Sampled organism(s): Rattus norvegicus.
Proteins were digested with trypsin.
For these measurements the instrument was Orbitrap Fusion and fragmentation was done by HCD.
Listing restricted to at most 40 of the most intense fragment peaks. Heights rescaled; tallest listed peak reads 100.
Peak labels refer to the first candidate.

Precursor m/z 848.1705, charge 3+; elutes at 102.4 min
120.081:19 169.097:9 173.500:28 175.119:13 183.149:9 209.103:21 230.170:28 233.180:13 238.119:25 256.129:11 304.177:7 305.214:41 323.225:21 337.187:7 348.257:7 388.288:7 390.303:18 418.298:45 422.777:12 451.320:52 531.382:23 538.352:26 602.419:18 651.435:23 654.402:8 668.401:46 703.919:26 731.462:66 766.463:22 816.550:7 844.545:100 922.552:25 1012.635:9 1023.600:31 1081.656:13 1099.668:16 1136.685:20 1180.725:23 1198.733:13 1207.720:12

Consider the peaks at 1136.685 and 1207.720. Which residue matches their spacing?
The spacing comes out at 71.035. That corresponds to alanine (A), residue mass 71.037.

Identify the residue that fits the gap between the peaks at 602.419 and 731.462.
Between the peaks lies a gap of 129.043, matching glutamate (E), for which the residue mass is 129.043.

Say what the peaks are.
y1: 451.320
y2: 538.352
y3: 651.435
y4: 766.463
y6: 922.552
y7: 1023.600
y8: 1136.685
y9: 1207.720
b1: 418.298
b2: 531.382
b3: 602.419
b4: 731.462
b5: 844.545
b7: 1012.635
b8: 1099.668
b9: 1198.733
b10^2+: 668.401
b11^2+: 703.919
b8-H2O: 1081.656
b9-H2O: 1180.725
a1: 390.303
a5: 816.550
PA internal: 169.097
HA internal: 209.103
PAS-H2O internal: 238.119
PAS internal: 256.129
cleaved tag: 305.214

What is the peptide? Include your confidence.
(+304.21)-LLAELPASVHALTGVDLSK(+304.21)
Match confidence: 90%

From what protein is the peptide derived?
Flotillin-2 (Flot2, Q9Z2S9), residues 398 to 416.